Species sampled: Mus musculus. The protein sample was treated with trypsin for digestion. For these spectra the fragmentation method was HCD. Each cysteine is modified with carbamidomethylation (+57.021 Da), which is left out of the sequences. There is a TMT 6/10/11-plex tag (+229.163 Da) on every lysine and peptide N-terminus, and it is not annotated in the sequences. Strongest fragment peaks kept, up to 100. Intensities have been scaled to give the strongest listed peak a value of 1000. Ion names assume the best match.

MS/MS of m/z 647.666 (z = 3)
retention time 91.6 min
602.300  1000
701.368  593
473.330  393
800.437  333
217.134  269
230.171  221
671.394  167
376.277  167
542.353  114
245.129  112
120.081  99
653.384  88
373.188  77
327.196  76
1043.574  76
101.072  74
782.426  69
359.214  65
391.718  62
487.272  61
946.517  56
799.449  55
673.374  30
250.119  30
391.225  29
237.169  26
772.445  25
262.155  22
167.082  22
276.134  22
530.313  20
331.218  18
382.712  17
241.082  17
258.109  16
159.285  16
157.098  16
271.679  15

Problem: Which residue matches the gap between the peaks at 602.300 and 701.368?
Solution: Gap: 99.068 | Match: valine (V) | Residue mass: 99.068

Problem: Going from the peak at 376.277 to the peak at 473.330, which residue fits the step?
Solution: They sit 97.053 apart, and that matches proline (P) (residue mass 97.053).

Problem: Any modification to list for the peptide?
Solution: Yes - phosphorylation on S10.

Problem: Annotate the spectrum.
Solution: 376.277 [y1 +K]; 473.330 [y2 +P]; 237.169 [y2^2+]; 359.214 [b1 +E]; 487.272 [b2 +Q]; 602.300 [b3 +D]; 701.368 [b4 +V]; 800.437 [b5 +V]; 542.353 [y3-H3PO4]; 271.679 [y3-H3PO4^2+]; 671.394 [y4-H3PO4]; 799.449 [y5-H3PO4]; 946.517 [y6-H3PO4]; 1043.574 [y7-H3PO4]; 782.426 [b5-H2O]; 331.218 [a1]; 673.374 [a4]; 772.445 [a5]; 217.134 [internal-PF-CO]; 245.129 [internal-PF]; 258.109 [internal-QE]; 276.134 [internal-FQ]; 373.188 [internal-PFQ]; 101.072 [Imm-Q]; 120.081 [Imm-F]; 230.171 [intact tag]

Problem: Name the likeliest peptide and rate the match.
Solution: EQDVVPFQES(+79.97)PK
Confidence: confident, 99%

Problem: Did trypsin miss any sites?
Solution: No site was missed.